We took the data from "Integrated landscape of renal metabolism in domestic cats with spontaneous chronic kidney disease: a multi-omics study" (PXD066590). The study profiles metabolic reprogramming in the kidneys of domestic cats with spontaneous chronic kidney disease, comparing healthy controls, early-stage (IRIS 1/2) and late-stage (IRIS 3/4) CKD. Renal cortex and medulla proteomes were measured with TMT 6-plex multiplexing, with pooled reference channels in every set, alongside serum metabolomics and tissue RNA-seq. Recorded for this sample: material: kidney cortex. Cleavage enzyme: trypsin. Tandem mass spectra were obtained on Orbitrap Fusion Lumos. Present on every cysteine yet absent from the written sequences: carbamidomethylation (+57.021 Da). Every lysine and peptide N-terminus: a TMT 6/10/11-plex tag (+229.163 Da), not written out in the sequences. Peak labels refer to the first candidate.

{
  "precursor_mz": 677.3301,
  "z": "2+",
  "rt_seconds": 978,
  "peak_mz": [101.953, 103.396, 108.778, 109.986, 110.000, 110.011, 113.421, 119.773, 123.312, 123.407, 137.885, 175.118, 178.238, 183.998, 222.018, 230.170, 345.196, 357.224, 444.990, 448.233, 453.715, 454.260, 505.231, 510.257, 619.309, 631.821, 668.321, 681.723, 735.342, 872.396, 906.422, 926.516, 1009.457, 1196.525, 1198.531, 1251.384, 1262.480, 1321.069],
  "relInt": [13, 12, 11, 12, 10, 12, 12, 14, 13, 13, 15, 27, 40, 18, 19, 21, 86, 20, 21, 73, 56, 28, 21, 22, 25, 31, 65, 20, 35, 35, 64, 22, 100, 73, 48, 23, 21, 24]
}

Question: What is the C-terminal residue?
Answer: R, arginine.

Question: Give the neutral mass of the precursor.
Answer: 1352.646 Da, calculated as (m/z − 1.00728) × 2.

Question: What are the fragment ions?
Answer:
y1	175.12
cleaved tag	230.17
b1	345.20
y3	448.23
b6 2+	453.72
a2	454.26
y8 2+	505.23
b7 2+	510.26
b3	619.31
p-H2O 2+	668.32
y6	735.34
y7	872.40
b6	906.42
y8	1009.46

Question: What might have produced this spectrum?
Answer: DHHTADLCR 99%